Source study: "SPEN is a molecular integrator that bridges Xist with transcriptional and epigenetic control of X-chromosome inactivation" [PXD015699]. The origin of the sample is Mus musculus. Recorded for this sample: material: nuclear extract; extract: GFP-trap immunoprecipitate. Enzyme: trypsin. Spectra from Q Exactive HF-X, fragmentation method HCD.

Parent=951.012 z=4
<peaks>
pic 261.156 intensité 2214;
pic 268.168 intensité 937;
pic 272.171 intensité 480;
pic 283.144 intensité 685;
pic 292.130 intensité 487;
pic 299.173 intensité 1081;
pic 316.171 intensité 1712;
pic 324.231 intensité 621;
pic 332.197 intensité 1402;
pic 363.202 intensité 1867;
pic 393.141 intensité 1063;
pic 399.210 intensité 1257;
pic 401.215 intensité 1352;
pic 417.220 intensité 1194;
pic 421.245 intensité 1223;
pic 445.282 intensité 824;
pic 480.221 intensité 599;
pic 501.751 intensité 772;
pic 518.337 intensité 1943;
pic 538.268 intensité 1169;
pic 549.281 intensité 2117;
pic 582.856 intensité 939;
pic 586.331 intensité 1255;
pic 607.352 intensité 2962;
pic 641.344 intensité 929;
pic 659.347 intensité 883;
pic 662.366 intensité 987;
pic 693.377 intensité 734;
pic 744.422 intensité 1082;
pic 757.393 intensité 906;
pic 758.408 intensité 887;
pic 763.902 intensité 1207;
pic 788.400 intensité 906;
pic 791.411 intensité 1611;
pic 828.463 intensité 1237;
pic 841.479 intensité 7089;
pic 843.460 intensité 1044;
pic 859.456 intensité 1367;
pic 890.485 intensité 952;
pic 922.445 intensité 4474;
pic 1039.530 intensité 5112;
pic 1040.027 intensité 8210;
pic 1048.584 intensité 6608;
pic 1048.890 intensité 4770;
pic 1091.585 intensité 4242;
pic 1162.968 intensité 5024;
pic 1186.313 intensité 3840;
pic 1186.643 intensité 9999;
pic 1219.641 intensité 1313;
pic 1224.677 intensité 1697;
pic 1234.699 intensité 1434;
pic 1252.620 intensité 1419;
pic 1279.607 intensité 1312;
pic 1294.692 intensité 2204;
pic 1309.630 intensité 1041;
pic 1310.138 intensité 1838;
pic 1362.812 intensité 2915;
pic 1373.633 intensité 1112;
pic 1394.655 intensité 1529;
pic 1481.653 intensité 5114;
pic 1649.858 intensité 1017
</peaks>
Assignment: MLATLEPEQRAEIINHLADLLTDQREEILLANK
Reliability: 0.90
PTMs: none; Monoisotopic mass: 3800.0142 Da; Explained intensity: 25%; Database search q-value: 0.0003; Protein match: Delta-1-pyrroline-5-carboxylate synthase (Aldh18a1, Q9Z110); Protein positions: 376-408; Precursor neutral mass: 3800.019 Da; Order not shown by the fragments: M1-L2, L5-E6, P7-D19, T22-D23, Q24-L29, N32-K33
Peak labels: {"261.16": "y2", "299.17": "LAN internal", "316.17": "b3", "332.20": "y3", "399.21": "b4-H2O", "417.22": "b4", "445.28": "y4", "607.35": "y10 2+", "641.34": "b6-H2O", "659.35": "b6", "828.46": "y14 2+", "1186.31": "y31 3+", "1186.64": "b21 2+", "1294.69": "b23 2+"}